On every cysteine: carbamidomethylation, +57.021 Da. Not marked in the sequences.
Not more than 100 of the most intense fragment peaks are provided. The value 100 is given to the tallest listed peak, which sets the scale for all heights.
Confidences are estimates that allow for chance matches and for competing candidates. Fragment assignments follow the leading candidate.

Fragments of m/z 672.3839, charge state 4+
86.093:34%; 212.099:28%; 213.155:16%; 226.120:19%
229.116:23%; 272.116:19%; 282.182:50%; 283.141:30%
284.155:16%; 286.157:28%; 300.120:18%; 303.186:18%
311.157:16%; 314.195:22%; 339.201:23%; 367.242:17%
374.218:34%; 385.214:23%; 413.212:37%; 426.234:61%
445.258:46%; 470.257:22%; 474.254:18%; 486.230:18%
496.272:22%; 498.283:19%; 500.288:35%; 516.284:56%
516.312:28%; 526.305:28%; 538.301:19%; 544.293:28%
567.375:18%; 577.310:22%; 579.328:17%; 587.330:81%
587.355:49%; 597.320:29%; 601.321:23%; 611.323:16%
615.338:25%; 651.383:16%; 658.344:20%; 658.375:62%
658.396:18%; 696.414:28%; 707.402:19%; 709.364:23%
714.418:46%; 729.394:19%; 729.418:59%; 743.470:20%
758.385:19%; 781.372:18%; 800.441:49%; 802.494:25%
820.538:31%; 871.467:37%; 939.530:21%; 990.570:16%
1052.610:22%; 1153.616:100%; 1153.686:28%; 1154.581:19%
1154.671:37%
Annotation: 374.22 = y4 | 445.26 = y5 | 516.28 = y6 | 587.33 = y7 | 658.38 = y8 | 729.39 = y9 | 800.44 = y10 | 871.47 = y11 | 1153.62 = y14 | 577.31 = y14(2+) | 544.29 = b5 | 615.34 = b6 | 714.42 = b7 | 939.53 = b10 | 1052.61 = b11 | 286.16 = y3-17 | 300.12 = b3-18 | 413.21 = b4-18 | 597.32 = b6-18 | 226.12 = int. PGA | 282.18 = int. PLA | 283.14 = int. PNA | 426.23 = int. PGALS | 86.09 = immonium L/I
Interpretation: ETSLLAVPGALSPLAIPNAAAAAAAAAAGR (prob. 90%)
Modifications: none
Molecular formula: C118H200N34O37
Calculated mass: 2685.4814 Da
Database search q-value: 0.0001
Protein match: Polypyrimidine tract-binding protein 2 (PTBP2, Q9UKA9)
Organism: Homo sapiens
Measured neutral mass: 2685.506 Da

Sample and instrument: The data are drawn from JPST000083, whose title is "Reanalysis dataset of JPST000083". Derived from Homo sapiens. Experimental condition: strain: 414C2 induced pluripotent stem cell line; material: cells. Protease: trypsin. The instrument in this experiment was TripleTOF 5600.